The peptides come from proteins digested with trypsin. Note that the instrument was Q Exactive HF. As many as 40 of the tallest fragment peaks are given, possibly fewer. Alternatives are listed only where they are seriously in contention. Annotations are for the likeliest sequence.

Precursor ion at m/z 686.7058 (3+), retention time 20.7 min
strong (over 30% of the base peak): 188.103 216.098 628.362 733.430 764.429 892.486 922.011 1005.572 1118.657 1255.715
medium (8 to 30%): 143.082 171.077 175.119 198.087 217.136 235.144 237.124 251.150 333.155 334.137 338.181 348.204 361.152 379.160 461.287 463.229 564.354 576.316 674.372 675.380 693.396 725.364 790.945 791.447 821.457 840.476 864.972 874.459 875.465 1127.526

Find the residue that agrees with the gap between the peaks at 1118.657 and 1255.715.
Spacing 137.058 -> histidine (H), residue mass 137.059.

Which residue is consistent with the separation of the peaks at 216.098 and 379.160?
The step is 163.062; tyrosine (Y) has residue mass 163.063 and matches it.

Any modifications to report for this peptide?
No modification to report.

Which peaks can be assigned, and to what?
175.119  y1
338.181  y2
564.354  y4
693.396  y5
764.429  y6
892.486  y7
1005.572  y8
1118.657  y9
1255.715  y10
628.362  y10++
733.430  y12++
790.945  y13++
840.476  y14++
922.011  y15++
216.098  b2
379.160  b3
675.380  y5-H2O
875.465  y7-NH3
198.087  b2-H2O
361.152  b3-H2O
188.103  a2
251.150  int. LH
348.204  int. PLH
461.287  int. PLHI
463.229  int. DPLH
791.447  y13++ iso1

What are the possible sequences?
{"NTYVDPLHILQAELLYR": 0.99}

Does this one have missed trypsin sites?
Missed sites: 0.

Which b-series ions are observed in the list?
b2 and b3.

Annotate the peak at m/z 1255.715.
The ion y10 gives the peak at m/z 1255.715; it corresponds to the last 10 residues (HILQAELLYR), charge 1+.